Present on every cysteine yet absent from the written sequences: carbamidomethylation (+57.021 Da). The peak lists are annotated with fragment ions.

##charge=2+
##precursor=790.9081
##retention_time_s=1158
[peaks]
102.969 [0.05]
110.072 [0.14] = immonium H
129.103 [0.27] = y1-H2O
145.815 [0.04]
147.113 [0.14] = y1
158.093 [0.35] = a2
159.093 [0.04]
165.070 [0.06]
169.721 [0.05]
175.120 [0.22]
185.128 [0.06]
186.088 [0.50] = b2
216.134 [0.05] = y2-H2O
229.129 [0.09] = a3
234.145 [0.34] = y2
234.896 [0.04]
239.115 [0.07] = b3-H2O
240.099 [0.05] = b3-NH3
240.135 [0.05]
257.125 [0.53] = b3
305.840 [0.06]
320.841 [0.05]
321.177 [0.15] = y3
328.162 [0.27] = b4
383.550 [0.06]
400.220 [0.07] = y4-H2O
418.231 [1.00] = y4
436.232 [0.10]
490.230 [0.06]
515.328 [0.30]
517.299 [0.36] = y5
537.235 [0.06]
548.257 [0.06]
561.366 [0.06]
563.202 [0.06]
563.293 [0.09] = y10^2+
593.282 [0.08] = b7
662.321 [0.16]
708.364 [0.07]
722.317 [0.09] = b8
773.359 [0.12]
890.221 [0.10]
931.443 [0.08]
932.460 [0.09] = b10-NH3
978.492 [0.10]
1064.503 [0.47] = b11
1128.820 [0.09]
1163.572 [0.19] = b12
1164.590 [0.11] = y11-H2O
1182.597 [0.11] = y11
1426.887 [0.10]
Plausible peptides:
  NAAAAGHEKVDVPSSK, secure
Formula: C66H109N21O24
Theoretical neutral mass: 1579.7954 Da
Precursor mass error: +3.9 ppm
Protein match: Small ribosomal subunit protein uS8 (rpsH, A0AA87NW18)
Residues: 16-31
Measured neutral mass: 1579.802 Da
Stretches of unproven order: N1-A2, K9-D11

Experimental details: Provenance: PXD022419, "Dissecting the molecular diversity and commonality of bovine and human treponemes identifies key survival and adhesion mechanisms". Conditions of this sample: organism: Treponema sp. T19; material: cell pellet. Cleaved with trypsin. Instrument for these spectra: Q Exactive.